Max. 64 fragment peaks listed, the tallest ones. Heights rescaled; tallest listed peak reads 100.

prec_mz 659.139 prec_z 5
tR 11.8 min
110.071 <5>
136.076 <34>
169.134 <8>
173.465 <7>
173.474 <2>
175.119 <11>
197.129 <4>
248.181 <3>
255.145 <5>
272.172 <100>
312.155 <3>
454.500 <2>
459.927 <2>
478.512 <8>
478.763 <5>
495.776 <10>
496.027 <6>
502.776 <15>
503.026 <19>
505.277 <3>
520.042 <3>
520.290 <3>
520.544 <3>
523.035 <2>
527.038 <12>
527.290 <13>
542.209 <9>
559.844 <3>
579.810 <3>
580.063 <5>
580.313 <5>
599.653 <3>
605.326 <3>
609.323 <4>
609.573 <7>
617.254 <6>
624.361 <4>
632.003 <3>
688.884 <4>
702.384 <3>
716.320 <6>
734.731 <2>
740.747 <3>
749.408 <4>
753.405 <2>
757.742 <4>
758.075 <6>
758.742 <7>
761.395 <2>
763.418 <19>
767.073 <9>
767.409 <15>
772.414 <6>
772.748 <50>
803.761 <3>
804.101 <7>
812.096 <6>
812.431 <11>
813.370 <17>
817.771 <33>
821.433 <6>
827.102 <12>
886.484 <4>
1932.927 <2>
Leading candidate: [+229.1629]-RRPRPPEEEHGSRPPPPNYPVDDDPR
Probability: 0.99
Modifications: a TMT 6/10/11-plex tag on the N-terminus | Chemical formula: C139[13C]4H220N45[15N]O44 | Explained intensity: 50% | Cleavages seen: 13 of 25 | From protein: Zn(2)-C6 fungal-type domain-containing protein (CTHT_0011610, G0S0X8) | Protein's organism: Chaetomium thermophilum | Order not shown by the fragments: R1-E7, G11-R13
Peak annotations:
110.071 <5> "immonium H"
136.076 <34> "immonium Y"
169.134 <8> "int(PV-28)"
173.465 <7> "unknown"
173.474 <2> "unknown"
175.119 <11> "y(1)"
197.129 <4> "int(PV)"
248.181 <3> "unknown"
255.145 <5> "y(2)-17"
272.172 <100> "y(2)"
312.155 <3> "int(PVD)"
454.500 <2> "unknown"
459.927 <2> "unknown"
478.512 <8> "unknown"
478.763 <5> "unknown"
495.776 <10> "unknown"
496.027 <6> "unknown"
502.776 <15> "unknown"
503.026 <19> "unknown"
505.277 <3> "b(10)^3"
520.042 <3> "unknown"
520.290 <3> "unknown"
520.544 <3> "unknown"
523.035 <2> "unknown"
527.038 <12> "unknown"
527.290 <13> "unknown"
542.209 <9> "int(PVDDD)"
559.844 <3> "b(7)^2"
579.810 <3> "unknown"
580.063 <5> "unknown"
580.313 <5> "unknown"
599.653 <3> "unknown"
605.326 <3> "b(13)^3"
609.323 <4> "unknown"
609.573 <7> "unknown"
617.254 <6> "y(5)"
624.361 <4> "b(8)^2"
632.003 <3> "unknown"
688.884 <4> "b(9)^2"
702.384 <3> "b(16)^3"
716.320 <6> "y(6)"
734.731 <2> "b(17)^3"
740.747 <3> "unknown"
749.408 <4> "unknown"
753.405 <2> "unknown"
757.742 <4> "unknown"
758.075 <6> "unknown"
758.742 <7> "unknown"
761.395 <2> "unknown"
763.418 <19> "unknown"
767.073 <9> "unknown"
767.409 <15> "unknown"
772.414 <6> "unknown"
772.748 <50> "b(18)^3"
803.761 <3> "unknown"
804.101 <7> "unknown"
812.096 <6> "unknown"
812.431 <11> "unknown"
813.370 <17> "y(7)"
817.771 <33> "unknown"
821.433 <6> "unknown"
827.102 <12> "b(19)^3"
886.484 <4> "unknown"
1932.927 <2> "unknown"

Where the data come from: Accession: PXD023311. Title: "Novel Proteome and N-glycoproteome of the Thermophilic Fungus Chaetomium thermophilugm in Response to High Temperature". In terms of species, the sample is from Thermochaetoides thermophila. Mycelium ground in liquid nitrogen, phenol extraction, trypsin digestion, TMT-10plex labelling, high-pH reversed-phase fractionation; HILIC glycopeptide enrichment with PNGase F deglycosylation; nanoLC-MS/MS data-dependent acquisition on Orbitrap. Conditions of this sample: strain: CGMCC 3.17990; material: mycelium; medium: CCM medium; time: 3 days growth; temperature: 30, 50 and 55 °C mixed in one TMT set; fraction: 2. Proteins were subjected to digestion with trypsin. The peptide ions were fragmented by HCD; the mass spectrometer was Q Exactive Plus.